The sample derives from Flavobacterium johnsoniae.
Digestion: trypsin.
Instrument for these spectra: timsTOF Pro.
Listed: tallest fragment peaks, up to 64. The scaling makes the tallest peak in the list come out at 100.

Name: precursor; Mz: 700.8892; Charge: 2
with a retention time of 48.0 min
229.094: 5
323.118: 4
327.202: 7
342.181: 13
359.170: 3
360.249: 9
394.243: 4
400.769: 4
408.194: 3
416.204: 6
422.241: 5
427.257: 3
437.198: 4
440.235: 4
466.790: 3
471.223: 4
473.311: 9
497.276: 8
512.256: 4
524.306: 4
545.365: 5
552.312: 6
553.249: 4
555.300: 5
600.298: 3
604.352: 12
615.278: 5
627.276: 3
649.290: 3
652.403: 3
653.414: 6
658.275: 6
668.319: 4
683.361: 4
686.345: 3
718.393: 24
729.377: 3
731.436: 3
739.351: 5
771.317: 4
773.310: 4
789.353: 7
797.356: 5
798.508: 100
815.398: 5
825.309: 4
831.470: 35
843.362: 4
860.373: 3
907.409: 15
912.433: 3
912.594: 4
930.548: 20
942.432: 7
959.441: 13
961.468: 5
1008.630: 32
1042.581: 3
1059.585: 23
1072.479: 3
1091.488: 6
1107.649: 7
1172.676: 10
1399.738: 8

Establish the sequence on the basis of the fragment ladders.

The 2+ precursor at m/z 700.8892 corresponds to a neutral mass of 1399.764 Da.

y-ion series, C-terminus onward, starting at 19.018 (water plus a proton):
y? 473.311: +454.293 = an unassigned stretch
y? 604.352: +131.041 = M
y? 718.393: +114.041 = N
y? 831.470: +113.077 = L/I
y? 930.548: +99.078 = V
y? 1059.585: +129.037 = E
y? 1172.676: +113.091 = L/I
Spacing between the final y ion and MH+: 228.10 = a gap, perhaps D + L/I, or E + V, or M + P, or N + N

b ladder (N-terminus first), start = proton (1.007):
b2 229.094: +228.087 = a gap, perhaps M + P, or N + N
b3 342.181: +113.087 = L/I
b4 471.223: +129.042 = E

Combined: <228.087>LEVLNM<454.293>. These steps give only the mass of each gap. Leu and Ile weigh the same, so both are written L.

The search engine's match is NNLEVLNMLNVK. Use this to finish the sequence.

The gap of 228.087 is NN, calculated 228.086.
The gap of 454.293 is LNVK, calculated 454.290.
Its calculated mass is 1399.749 Da, and the precursor gives 1399.764.

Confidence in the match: 90%
Peak annotations: {"473.311": "y4", "604.352": "y5", "718.393": "y6", "831.470": "y7", "930.548": "y8", "1059.585": "y9", "1172.676": "y10", "229.094": "b2", "342.181": "b3", "471.223": "b4", "327.202": "int VLN"}